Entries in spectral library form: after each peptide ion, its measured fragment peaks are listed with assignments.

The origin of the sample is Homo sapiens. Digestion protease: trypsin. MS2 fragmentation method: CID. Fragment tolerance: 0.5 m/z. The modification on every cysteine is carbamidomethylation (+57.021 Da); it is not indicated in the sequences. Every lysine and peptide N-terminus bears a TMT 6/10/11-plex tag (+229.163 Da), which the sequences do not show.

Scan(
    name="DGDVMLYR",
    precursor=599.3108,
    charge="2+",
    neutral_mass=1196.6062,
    mz=[175.11,206.09,230.22,248.21,249.19,273.25,321.17,345.21,352.20,376.25,394.90,402.26,414.69,420.23,434.28,445.19,448.03,449.93,451.24,478.85,487.26,516.25,517.29,553.50,561.32,562.95,566.30,567.30,569.12,571.13,573.93,575.09,576.44,578.35,581.29,582.57,584.71,585.87,587.89,590.43,616.24,637.38,655.78,673.24,681.43,684.04,691.27,719.22,747.39,820.95,832.48,853.24,854.24,860.25,861.29,968.42,969.54,995.35,1023.50,1039.31,1040.34,1041.39,1042.37,1043.61],
    y=[46,43,67,34,23,32,91,117,33,51,34,24,35,41,62,33,81,28,26,36,29,32,999,24,52,56,23,29,56,26,25,27,40,59,158,119,25,30,46,267,139,58,41,42,999,22,32,25,382,22,55,158,47,363,67,66,24,32,192,93,179,144,97,92],
    ann=["y1","","","","","","y2-NH3","b1","","","","b2","","","y3-NH3","","","","y3","","","","b3","","","","","","","","","","","","","","","","","p-H2O(2+)","b4","","","","y5","","","","b5","","a6","y7","y7 M+1","","","","","","b7","","","","",""]
)
P(correct): 99%